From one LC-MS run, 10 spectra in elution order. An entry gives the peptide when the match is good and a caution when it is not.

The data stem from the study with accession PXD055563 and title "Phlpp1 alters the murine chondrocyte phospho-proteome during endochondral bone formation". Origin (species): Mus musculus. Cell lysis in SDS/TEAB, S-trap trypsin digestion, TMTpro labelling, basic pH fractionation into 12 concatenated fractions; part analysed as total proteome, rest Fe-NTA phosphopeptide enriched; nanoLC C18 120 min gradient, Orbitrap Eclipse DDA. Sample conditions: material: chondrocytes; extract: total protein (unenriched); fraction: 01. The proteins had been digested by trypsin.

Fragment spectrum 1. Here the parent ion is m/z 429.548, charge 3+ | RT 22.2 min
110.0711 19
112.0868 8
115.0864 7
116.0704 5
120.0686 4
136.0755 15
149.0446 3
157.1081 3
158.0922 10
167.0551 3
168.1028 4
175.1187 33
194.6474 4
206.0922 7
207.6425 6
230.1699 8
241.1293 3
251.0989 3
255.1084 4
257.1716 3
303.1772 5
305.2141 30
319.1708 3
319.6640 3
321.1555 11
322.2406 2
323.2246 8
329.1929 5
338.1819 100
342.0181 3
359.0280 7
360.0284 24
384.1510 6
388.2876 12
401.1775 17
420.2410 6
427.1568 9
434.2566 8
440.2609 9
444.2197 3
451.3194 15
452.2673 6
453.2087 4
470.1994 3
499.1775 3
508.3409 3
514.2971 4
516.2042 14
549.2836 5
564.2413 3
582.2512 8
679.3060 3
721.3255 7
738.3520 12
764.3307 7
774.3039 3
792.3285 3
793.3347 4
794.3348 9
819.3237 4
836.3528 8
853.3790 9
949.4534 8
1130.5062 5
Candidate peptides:
1. [TMTpro]-EN[Deamidated]REDYR 0.99
Molecular formula: C47[13C]7H84N14[15N]2O20 | Monoisotopic mass: 1285.6223 Da | Cleavages seen: 6 of 6
Peak assignments:
338.1819,y2
175.1187,y1
305.2141,tag ion
401.1775,internal-N[Deamidated]RE
136.0755,immonium Y
516.2042,internal-N[Deamidated]RED
738.3520,y5
321.1555,y2-17
158.0922,y1-17
853.3790,y6
836.3528,y6-17
949.4534,b5
434.2566,b1
582.2512,y4
112.0868,immonium R-17
721.3255,y5-17
549.2836,b2
453.2087,y3
157.1081,y1-18
564.2413,y4-18

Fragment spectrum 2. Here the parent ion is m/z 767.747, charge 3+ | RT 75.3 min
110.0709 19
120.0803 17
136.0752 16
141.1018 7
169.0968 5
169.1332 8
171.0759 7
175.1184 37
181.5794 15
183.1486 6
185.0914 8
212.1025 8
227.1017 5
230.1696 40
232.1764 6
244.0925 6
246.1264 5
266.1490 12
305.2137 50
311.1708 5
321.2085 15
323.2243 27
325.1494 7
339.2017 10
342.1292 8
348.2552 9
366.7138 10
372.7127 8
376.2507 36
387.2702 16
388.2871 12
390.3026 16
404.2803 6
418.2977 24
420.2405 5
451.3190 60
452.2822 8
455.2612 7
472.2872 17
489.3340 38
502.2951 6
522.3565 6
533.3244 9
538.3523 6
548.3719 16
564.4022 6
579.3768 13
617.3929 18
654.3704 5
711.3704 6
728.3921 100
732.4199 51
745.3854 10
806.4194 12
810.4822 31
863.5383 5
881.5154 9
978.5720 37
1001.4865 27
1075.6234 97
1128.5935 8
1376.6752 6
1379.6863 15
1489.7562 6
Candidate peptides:
1. [TMTpro]-ALQDM[Oxidation]SSTAPPAPLQPSIR with an M+1 precursor 0.99
Molecular formula: C93[13C]7H167N25[15N]2O32S | Monoisotopic mass: 2299.2167 Da | Cleavages seen: 10 of 18
Peak assignments:
1075.6234,y10
732.4199,b4
305.2137,tag ion
489.3340,b2
978.5720,y9
175.1184,y1
376.2507,b1
810.4822,y7
617.3929,b3
472.2872,y4
266.1490,internal-APP
339.2017,internal-PLQ
348.2552,a1
881.5154,y8
455.2612,y4-17

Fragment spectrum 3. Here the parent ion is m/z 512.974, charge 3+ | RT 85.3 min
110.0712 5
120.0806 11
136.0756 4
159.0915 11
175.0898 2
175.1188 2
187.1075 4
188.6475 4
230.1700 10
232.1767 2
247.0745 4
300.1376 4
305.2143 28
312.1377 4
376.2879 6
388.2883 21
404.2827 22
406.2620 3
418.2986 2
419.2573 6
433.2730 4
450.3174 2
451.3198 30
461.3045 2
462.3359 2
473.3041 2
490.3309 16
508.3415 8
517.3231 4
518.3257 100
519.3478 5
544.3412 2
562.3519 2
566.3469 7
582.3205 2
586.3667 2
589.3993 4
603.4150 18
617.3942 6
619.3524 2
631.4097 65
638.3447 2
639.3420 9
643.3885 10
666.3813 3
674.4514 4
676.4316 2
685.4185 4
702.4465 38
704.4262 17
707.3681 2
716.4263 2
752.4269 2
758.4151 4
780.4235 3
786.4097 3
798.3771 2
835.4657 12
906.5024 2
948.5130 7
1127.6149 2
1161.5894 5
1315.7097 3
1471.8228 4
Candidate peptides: no reliable match

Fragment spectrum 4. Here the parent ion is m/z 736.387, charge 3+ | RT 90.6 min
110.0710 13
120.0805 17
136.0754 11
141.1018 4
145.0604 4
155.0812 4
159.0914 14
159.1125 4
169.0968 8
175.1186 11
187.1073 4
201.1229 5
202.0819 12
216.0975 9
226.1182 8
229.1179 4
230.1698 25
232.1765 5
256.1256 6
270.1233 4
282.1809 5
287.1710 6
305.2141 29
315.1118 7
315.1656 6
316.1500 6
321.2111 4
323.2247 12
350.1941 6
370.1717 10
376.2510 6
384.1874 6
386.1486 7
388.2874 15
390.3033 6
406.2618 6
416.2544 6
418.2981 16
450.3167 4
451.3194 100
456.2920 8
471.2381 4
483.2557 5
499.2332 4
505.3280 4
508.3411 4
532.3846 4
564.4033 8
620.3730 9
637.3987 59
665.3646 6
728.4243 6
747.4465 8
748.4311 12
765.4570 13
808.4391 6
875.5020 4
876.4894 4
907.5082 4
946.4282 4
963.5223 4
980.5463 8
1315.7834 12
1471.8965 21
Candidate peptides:
1. SGGLSVEVC[Carbamidomethyl]GPALSQQWK[TMTpro] 0.90
Molecular formula: C90[13C]7H156N24[15N]2O30S | Monoisotopic mass: 2206.1377 Da | Cleavages seen: 8 of 17
Peak assignments:
451.3194,y1
637.3987,y2
305.2141,tag ion
159.0914,immonium W
765.4570,y3
748.4311,y3-17
202.0819,b3
620.3730,y2-17
980.5463,y5
226.1182,internal-GPA
747.4465,y3-18
386.1486,internal-C[Carbamidomethyl]GPA
315.1118,internal-C[Carbamidomethyl]GP
315.1656,b4
384.1874,b5-18
287.1710,a4
316.1500,internal-SVE
282.1809,internal-PAL
483.2557,b6-18
875.5020,y4-18
145.0604,b2
876.4894,y4-17
963.5223,y5-17
946.4282,b10

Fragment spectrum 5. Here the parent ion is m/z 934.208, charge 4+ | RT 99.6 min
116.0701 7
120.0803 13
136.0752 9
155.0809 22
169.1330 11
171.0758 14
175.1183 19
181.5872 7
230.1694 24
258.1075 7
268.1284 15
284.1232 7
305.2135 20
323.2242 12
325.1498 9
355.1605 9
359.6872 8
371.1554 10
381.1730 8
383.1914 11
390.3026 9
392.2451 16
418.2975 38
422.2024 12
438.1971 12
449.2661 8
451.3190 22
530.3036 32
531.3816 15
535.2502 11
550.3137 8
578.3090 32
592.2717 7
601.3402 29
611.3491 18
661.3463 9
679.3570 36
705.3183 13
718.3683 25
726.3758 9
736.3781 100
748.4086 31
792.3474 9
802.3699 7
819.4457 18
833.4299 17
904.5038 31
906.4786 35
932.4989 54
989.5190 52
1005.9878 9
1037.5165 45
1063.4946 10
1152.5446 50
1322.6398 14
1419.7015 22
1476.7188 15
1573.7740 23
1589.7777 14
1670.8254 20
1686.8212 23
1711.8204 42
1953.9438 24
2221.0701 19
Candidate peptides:
1. [TMTpro]-SGETGPVGP[Oxidation]P[Oxidation]GSPGPP[Oxidation]GP[Oxidation]P[Oxidation]GPPGPGIDMSAFAGLGQR 0.20
2. [TMTpro]-SGETGPVGPP[Oxidation]GSP[Oxidation]GP[Oxidation]PGP[Oxidation]P[Oxidation]GPPGPGIDMSAFAGLGQR 0.15
3. [TMTpro]-SGETGPVGP[Oxidation]P[Oxidation]GSP[Oxidation]GPPGP[Oxidation]P[Oxidation]GPPGPGIDMSAFAGLGQR 0.15
4. [TMTpro]-SGETGPVGP[Oxidation]P[Oxidation]GSPGP[Oxidation]PGPP[Oxidation]GPP[Oxidation]GPGIDMSAFAGLGQR 0.10
The peaks do not settle the modification site.
Peak assignments, assuming the first:
736.3781,b5
932.4989,b7
989.5190,b8
1152.5446,y11
1037.5165,y10
679.3570,b4
906.4786,y9
530.3036,y5
578.3090,b3
904.5038,a7
748.4086,y7
601.3402,y6
718.3683,b5-18
1953.9438,y20
1573.7740,y16
155.0809,internal-GP
1419.7015,y14
305.2135,tag ion
1670.8254,y17
2221.0701,y23
175.1183,y1
819.4457,y8
833.4299,b6
392.2451,b1
268.1284,internal-GPP[Oxidation]
1476.7188,y15
171.0758,internal-GP[Oxidation]
1322.6398,y13
120.0803,immonium F
422.2024,internal-PGPP[Oxidation]G
535.2502,internal-PGPP[Oxidation]GP[Oxidation]
383.1914,internal-VGP[Oxidation]P[Oxidation]
371.1554,internal-P[Oxidation]P[Oxidation]GS
325.1498,internal-GPP[Oxidation]G
661.3463,b4-18
1005.9878,y21^2
355.1605,internal-P[Oxidation]GSP
550.3137,a3
449.2661,b2
381.1730,internal-PP[Oxidation]GP[Oxidation]
258.1075,internal-P[Oxidation]GS
284.1232,internal-GP[Oxidation]P[Oxidation]

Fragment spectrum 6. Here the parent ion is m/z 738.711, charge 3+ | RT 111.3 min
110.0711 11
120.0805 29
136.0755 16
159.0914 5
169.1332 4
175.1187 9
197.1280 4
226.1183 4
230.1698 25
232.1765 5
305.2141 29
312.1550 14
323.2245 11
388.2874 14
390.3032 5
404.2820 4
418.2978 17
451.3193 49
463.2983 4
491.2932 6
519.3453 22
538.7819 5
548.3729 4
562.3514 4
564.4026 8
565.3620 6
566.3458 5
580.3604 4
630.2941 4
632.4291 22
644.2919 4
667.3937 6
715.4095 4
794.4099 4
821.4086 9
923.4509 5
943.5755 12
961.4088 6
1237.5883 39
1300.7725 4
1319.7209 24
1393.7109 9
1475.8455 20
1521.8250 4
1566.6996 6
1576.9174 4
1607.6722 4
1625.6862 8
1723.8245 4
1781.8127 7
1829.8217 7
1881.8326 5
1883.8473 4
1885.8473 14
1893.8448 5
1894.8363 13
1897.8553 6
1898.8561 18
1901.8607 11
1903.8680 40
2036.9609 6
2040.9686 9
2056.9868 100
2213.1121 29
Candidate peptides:
1. [TMTpro]-WNTDSVEEFLSEK[TMTpro], carrying a sodium ion in place of a proton (+21.982 Da) at an undetermined site 0.40
Peak assignments:
451.3193,y1
305.2141,tag ion
120.0805,immonium F
1393.7109,y9
821.4086,b4
491.2932,b1
667.3937,y3
159.0914,immonium W
562.3514,y2-18
580.3604,y2
463.2983,a1
1723.8245,y12

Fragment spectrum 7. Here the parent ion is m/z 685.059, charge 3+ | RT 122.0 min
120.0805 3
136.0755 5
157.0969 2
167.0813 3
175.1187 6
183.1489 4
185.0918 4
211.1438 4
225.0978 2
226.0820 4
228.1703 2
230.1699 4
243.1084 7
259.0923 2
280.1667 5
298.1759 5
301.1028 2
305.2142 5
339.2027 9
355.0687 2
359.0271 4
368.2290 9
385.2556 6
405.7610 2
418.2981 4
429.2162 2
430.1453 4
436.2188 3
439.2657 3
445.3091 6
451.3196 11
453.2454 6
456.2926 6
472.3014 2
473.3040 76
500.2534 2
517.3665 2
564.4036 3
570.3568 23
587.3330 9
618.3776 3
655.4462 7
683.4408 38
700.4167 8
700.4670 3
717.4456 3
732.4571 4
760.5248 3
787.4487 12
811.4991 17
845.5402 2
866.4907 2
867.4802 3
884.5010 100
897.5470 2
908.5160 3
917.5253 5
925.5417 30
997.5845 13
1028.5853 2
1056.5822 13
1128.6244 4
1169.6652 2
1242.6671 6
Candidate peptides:
1. [TMTpro]-PAPLQNMLPSLMAPLR 0.99
Molecular formula: C86[13C]7H158N22[15N]2O23S2 | Monoisotopic mass: 2052.1549 Da | Cleavages seen: 13 of 15
Peak assignments:
884.5010,y8
473.3040,b2
683.4408,b4
925.5417,b6
570.3568,b3
811.4991,b5
997.5845,y9
1056.5822,b7
787.4487,y7
587.3330,y5
368.2290,y3-17
339.2027,internal-PLQ
700.4167,y6
655.4462,a4
243.1084,internal-QN
175.1187,y1
1242.6671,y11
445.3091,a2
385.2556,y3
456.2926,y4
453.2454,internal-PLQN
305.2142,tag ion
280.1667,internal-LPS-18
298.1759,internal-LPS
1128.6244,y10
211.1438,internal-PL
183.1489,internal-PL-28
185.0918,internal-PS
867.4802,y8-17
439.2657,y4-17
908.5160,b6-17
167.0813,internal-PS-18
500.2534,internal-PSLMA
429.2162,internal-MLPS
1169.6652,b8
866.4907,y8-18
157.0969,internal-PS-28
1028.5853,a7
897.5470,a6

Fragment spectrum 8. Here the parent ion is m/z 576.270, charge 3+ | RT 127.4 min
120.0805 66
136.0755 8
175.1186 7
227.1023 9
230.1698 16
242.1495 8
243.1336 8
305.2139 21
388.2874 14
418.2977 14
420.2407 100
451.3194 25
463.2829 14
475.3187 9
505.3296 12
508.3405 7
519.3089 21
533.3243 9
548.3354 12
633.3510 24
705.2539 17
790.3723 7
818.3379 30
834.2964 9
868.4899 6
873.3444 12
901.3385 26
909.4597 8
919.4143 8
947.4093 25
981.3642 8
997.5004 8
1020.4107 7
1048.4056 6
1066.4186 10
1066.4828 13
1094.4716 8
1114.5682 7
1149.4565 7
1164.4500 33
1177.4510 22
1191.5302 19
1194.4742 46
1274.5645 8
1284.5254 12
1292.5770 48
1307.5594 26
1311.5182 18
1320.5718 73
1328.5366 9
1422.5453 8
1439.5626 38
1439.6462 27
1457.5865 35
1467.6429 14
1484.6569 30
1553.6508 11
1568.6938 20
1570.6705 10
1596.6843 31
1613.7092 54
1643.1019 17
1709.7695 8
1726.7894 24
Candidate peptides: not identified

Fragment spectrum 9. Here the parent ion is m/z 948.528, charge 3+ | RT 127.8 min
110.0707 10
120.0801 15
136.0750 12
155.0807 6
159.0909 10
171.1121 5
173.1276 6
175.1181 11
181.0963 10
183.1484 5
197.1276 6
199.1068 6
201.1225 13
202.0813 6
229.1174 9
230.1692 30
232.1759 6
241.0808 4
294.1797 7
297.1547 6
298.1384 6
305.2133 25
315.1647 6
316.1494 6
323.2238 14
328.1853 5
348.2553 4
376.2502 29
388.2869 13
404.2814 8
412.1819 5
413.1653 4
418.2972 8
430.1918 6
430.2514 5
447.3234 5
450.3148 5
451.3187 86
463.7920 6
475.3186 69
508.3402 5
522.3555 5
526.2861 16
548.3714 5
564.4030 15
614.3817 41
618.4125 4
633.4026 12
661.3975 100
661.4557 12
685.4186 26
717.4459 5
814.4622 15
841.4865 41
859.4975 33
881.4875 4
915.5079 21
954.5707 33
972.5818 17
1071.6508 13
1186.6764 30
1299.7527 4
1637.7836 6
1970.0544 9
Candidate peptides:
1. [TMTpro]-AVWPTLVDINSLDSLTEAYK[TMTpro] 0.99
Molecular formula: C118[13C]14H209N25[15N]4O39 | Monoisotopic mass: 2842.5614 Da | Cleavages seen: 13 of 19
Peak assignments:
661.3975,b3
451.3187,y1
475.3186,b2
614.3817,y2
841.4865,b5-18
954.5707,b6-18
859.4975,b5
1186.6764,b8
376.2502,b1
685.4186,y3
305.2133,tag ion
915.5079,y5
972.5818,b6
526.2861,internal-PTLVD
814.4622,y4
1071.6508,b7
201.1225,internal-SL
633.4026,a3
136.0750,immonium Y
159.0909,immonium W
181.0963,internal-PT-18
229.1174,internal-DI
298.1384,internal-SLD-18
202.0813,internal-NS
173.1276,internal-SL-28
297.1547,internal-INS-18
199.1068,internal-PT
316.1494,internal-SLD
315.1647,internal-INS
430.1918,internal-DINS
171.1121,internal-PT-28
328.1853,internal-LVD
447.3234,a2
348.2553,a1
1299.7527,b9

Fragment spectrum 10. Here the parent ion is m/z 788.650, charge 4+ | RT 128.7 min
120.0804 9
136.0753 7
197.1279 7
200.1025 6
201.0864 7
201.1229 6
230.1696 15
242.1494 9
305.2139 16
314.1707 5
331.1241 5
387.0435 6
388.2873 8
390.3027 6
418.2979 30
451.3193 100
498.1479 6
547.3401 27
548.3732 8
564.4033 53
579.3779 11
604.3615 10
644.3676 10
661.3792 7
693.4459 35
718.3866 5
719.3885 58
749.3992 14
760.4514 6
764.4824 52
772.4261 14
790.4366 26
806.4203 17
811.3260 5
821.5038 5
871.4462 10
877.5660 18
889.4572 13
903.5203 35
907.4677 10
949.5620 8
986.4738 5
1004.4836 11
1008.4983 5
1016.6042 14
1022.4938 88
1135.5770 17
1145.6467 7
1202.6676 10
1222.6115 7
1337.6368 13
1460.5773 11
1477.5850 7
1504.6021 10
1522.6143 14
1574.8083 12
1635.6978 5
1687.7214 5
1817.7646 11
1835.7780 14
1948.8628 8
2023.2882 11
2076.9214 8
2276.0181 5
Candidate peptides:
1. [TMTpro]-FGRNFFTRYDYEEVEAEGANK[TMTpro] with an M+1 precursor 0.25
2. [TMTpro]-DVVC[Carbamidomethyl]EDESAFC[Carbamidomethyl]LSLEN[Deamidated]IATLQK[TMTpro] with an M+1 precursor 0.10
3. [TMTpro]-DVVC[Carbamidomethyl]EDESAFC[Carbamidomethyl]LSLENIATLQ[Deamidated]K[TMTpro] with an M+1 precursor 0.10
Peak assignments, assuming the first:
451.3193,y1
305.2139,tag ion
120.0804,immonium F
136.0753,immonium Y